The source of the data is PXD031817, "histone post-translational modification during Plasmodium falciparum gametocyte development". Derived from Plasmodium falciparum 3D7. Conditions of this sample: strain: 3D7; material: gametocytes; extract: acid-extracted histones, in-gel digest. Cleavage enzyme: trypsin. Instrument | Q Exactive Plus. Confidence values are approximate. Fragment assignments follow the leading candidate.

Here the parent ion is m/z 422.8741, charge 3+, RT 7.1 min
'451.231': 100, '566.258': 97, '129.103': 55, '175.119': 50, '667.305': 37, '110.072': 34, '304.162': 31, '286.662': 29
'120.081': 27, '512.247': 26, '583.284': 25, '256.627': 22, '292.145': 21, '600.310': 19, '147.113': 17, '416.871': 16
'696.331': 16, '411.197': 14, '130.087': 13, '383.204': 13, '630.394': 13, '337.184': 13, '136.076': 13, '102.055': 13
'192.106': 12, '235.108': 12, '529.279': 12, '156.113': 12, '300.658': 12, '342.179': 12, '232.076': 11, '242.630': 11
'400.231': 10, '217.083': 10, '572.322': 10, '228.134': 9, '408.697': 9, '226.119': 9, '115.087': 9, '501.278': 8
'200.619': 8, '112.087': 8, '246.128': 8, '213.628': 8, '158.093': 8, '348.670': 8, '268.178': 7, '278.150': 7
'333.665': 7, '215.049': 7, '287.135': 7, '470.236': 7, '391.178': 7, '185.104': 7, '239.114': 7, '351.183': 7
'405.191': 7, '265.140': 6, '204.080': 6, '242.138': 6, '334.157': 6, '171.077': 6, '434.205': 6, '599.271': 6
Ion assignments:
y1 175.12
y2 304.16
y3 451.23
y3^2+ 226.12
y4 566.26
y5 667.31
y5^2+ 334.16
b3 400.23
b3^2+ 200.62
b4 529.28
b4^2+ 265.14
b5 600.31
b5^2+ 300.66
b6^2+ 351.18
b7^2+ 408.70
y1-NH3 158.09
y2-NH3 287.14
y3-NH3 434.21
b2-NH3 268.18
b3-NH3 383.20
b3-NH3^2+ 192.11
b4-NH3 512.25
b4-NH3^2+ 256.63
b5-NH3 583.28
b5-NH3^2+ 292.15
b6-H2O^2+ 342.18
a4 501.28
p-H2O^3+ 416.87
TD internal 217.08
imm E 102.06
imm R-NH3 112.09
imm F 120.08
Proposed peptide: KRDEATDFER, 0.99
Modified residues: none
Monoisotopic mass: 1265.6000 Da
Matched intensity: 62%
Bonds covered: 7 of 9
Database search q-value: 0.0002
Species: Plasmodium falciparum
Neutral mass: 1265.600 Da
Residues the ladder does not order: K1-D3